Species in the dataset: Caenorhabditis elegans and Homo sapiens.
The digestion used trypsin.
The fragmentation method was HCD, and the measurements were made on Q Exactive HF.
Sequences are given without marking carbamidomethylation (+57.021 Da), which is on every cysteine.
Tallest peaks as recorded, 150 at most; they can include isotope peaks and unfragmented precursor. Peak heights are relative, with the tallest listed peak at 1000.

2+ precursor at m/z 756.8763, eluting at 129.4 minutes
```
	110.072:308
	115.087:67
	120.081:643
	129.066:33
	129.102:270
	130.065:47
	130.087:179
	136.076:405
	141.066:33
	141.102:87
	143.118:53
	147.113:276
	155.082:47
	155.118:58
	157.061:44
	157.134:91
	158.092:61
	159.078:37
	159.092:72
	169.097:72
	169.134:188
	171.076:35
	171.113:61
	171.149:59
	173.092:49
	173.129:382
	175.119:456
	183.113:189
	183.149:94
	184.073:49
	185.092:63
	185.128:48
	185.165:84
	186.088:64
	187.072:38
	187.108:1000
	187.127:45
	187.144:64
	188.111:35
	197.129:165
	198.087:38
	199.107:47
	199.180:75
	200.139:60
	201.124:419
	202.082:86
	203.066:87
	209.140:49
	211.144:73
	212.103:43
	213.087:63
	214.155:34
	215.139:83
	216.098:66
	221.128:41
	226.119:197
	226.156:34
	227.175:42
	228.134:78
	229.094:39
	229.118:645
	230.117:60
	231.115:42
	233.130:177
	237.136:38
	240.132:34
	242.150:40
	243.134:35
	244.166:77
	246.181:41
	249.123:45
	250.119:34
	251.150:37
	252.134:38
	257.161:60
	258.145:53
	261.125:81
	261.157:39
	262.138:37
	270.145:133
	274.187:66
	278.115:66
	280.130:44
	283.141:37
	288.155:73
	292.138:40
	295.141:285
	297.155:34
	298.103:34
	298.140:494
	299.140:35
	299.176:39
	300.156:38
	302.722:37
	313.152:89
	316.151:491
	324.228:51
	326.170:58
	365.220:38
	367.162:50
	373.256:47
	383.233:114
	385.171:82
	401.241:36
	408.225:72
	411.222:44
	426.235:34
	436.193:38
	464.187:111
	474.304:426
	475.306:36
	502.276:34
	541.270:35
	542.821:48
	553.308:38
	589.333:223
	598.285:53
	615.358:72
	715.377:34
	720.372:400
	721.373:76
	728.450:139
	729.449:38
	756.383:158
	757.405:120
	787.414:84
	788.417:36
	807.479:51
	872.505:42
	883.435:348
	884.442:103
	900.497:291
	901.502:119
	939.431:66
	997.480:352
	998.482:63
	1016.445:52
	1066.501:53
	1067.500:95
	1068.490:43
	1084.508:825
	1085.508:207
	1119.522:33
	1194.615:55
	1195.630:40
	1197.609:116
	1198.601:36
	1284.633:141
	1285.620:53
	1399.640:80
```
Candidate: LDSLSNYMDTVVR
Assignment confidence: almost certain
Mods: none; Monoisotopic mass: 1511.7290 Da; Intensity explained: 39%; Cleavages seen: 11 of 12; Protein's organism: Caenorhabditis elegans; Measured neutral mass: 1511.738 Da; Cleavage: one end was not made by the enzyme; Stretches of unproven order: L1-D2
Ions assigned:
  136.076 immonium Y
  158.092 y1-NH3
  175.119 y1
  184.073 int SN-H2O
  201.124 a2
  202.082 int SN
  203.066 int DS
  229.118 b2
  250.119 int NY-CO
  257.161 y2-NH3
  274.187 y2
  278.115 int NY
  288.155 a3
  298.140 b3-H2O
  316.151 b3
  373.256 y3
  411.222 b4-H2O
  474.304 y4
  475.306 y4 iso1
  589.333 y5
  720.372 y6
  721.373 y6 iso1
  883.435 y7
  884.442 y7 iso1
  997.480 y8
  998.482 y8 iso1
  1066.501 y9-H2O
  1084.508 y9
  1085.508 y9 iso1
  1284.633 y11